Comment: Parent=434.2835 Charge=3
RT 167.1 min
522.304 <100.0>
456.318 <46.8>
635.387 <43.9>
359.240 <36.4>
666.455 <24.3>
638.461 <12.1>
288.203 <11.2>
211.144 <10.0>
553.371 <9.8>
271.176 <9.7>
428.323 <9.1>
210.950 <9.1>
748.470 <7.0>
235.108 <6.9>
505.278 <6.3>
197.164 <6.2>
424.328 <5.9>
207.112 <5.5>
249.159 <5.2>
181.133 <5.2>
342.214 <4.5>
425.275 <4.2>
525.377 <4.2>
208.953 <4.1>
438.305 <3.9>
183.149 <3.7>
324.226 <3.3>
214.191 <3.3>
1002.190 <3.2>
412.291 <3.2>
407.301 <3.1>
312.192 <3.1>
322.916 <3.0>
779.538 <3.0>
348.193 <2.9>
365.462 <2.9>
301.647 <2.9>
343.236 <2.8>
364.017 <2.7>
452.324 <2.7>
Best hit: KITLPLIYALR
Certainty: near certain
Chemical formula: C63H109N15O14 | Calculated monoisotopic mass: 1299.8278 Da | Matched intensity: 86% | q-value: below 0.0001 | Protein: Polyprenyl synthetase (CT1206, Q8KD49) | Protein positions: 235-245
Peak labels:
288.203 y2 +LR
359.240 y3 +A
522.304 y4 +Y
635.387 y5 +I
748.470 y6 +L
343.236 b3 +KIT
456.318 b4 +L
553.371 b5 +P
666.455 b6 +L
779.538 b7 +I
271.176 y2-NH3
342.214 y3-NH3
505.278 y4-NH3
438.305 b4-H2O
214.191 a2
428.323 a4
525.377 a5
638.461 a6
183.149 internal LP-CO
207.112 internal YA-CO
211.144 internal LP
235.108 internal YA
312.192 internal TLP
324.226 internal LPL
348.193 internal IYA
425.275 internal ITLP

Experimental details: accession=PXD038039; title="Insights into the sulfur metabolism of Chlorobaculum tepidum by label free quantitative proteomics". Species: Chlorobaculum tepidum TLS. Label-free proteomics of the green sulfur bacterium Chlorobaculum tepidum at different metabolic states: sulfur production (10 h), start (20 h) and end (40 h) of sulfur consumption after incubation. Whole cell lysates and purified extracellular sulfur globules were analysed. Recorded for this sample: material: whole cell lysate; time: 40 hours post incubation. For digestion, trypsin was used. Fragmentation type: HCD.